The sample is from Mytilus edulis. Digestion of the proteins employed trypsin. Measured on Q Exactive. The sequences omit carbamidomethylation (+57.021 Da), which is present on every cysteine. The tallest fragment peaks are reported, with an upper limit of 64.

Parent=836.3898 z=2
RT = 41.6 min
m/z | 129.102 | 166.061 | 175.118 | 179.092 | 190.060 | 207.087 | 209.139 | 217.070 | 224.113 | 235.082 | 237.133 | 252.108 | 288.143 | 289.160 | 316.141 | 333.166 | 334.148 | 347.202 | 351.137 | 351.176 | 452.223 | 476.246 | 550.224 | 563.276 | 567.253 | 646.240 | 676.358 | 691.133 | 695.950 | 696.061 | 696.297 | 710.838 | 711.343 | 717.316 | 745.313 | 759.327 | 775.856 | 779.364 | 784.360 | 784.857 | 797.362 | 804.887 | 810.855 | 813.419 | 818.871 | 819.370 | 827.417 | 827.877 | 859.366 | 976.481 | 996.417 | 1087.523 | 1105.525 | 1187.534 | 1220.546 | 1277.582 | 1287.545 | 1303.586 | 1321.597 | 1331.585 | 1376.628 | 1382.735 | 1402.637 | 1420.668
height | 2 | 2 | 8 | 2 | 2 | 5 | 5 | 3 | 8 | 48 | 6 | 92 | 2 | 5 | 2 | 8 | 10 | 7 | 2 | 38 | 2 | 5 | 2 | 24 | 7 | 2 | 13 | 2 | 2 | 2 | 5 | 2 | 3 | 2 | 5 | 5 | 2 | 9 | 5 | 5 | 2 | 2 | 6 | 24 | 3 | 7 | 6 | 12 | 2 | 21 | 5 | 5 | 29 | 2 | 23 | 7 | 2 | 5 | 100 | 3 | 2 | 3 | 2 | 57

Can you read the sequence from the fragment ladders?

Neutral precursor mass: 1670.765 Da, from m/z 836.3898 at charge 2+.

y ladder (C-terminus first), start = water + proton (19.018):
y1 175.118: +156.100 = R
y3 347.202: +172.084 = a gap that may be A + T (this step gives no order)
y4 476.246: +129.044 = E
y5 563.276: +87.030 = S
y6 676.358: +113.082 = L/I
y7 813.419: +137.061 = H
y8 976.481: +163.062 = Y
y9 1105.525: +129.044 = E
y10 1220.546: +115.021 = D
y11 1321.597: +101.051 = T
y12 1420.668: +99.071 = V
What remains between the final y ion and the whole peptide (MH+)? 251.10 = a gap that may be H + N (this step gives no order)

Take a proton (1.007) as the start and read the b series from the N-terminus:
b2 252.108: +251.101 = a gap that may be H + N (this step gives no order)
b3 351.176: +99.068 = V
b4 452.223: +101.047 = T
b5 567.253: +115.030 = D
b6 696.297: +129.044 = E
b7 859.366: +163.069 = Y
b8 996.417: +137.051 = H

The steps fix {251.101}VTDEYHLSE{172.084}R, where a mass stands for residues that they leave open. Mass does not tell L from I, so L stands for either.

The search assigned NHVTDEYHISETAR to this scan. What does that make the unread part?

- NH: calculated 251.102, observed 251.101
- TA: calculated 172.085, observed 172.084
The peptide's calculated mass is 1670.765 Da.

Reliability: almost certain
Fragment annotation:
- 175.118: y1
- 347.202: y3
- 476.246: y4
- 563.276: y5
- 676.358: y6
- 813.419: y7
- 976.481: y8
- 1105.525: y9
- 1220.546: y10
- 1321.597: y11
- 1420.668: y12
- 710.838: y12 2+
- 779.364: y13 2+
- 252.108: b2
- 351.176: b3
- 452.223: b4
- 567.253: b5
- 696.297: b6
- 859.366: b7
- 996.417: b8
- 1087.523: y9-H2O
- 1303.586: y11-H2O
- 1402.637: y12-H2O
- 235.082: b2-NH3
- 333.166: b3-H2O
- 334.148: b3-NH3
- 550.224: b5-NH3
- 224.113: a2
- 827.877: prec-NH3 2+
- 209.139: int. HV-CO
- 237.133: int. HV
- 711.343: y12 2+ M+1